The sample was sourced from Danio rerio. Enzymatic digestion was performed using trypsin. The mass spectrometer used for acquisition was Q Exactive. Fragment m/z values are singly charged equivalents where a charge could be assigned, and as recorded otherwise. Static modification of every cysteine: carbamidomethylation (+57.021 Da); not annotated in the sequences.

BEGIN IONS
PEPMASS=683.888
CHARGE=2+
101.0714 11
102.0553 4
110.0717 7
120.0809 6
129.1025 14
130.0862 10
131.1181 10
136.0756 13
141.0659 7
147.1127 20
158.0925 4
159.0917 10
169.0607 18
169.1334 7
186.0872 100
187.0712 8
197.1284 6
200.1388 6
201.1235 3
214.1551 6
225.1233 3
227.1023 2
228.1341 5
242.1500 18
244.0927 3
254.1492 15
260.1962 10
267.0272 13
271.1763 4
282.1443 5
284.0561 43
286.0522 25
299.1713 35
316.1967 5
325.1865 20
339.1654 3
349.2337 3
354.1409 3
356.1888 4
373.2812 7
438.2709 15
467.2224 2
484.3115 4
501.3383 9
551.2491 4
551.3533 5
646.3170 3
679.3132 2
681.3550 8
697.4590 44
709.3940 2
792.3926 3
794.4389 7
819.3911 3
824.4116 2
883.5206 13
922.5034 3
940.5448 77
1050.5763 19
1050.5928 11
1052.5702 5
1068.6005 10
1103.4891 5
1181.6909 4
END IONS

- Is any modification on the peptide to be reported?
  No, none.

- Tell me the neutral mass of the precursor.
  Neutral mass = 2 × (m/z − 1.00728) = 1365.761 Da.

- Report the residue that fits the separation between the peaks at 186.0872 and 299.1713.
  The distance between the peaks is 113.0841, which fits the residue mass of leucine or isoleucine (L/I), 113.0841.

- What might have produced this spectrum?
  ANLQGGEPVQLIK [high, 99%]

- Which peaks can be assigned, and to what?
  101.07 [imm(Q)], 102.06 [imm(E)], 129.10 [y1-H2O], 130.09 [y1-NH3], 147.11 [y1], 158.09 [a2], 169.06 [b2-NH3], 169.13 [int. PV-CO], 186.09 [b2], 187.07 [int. GE], 197.13 [int. PV], 200.14 [int. NL-CO], 214.16 [int. LQ-CO], 227.10 [int. EP], 228.13 [int. NL], 242.15 [int. LQ], 244.09 [int. GGE], 260.20 [y2], 271.18 [a3], 282.14 [b3-NH3], 299.17 [b3], 325.19 [int. PVQ], 349.23 [y6(2+)], 373.28 [y3], 438.27 [int. PVQL], 467.22 [b5-NH3], 484.31 [y4-NH3], 501.34 [y4], 551.35 [int. PVQLI], 697.46 [y6], 883.52 [y8], 940.54 [y9], 1050.59 [y10-H2O], 1068.60 [y10], 1181.69 [y11]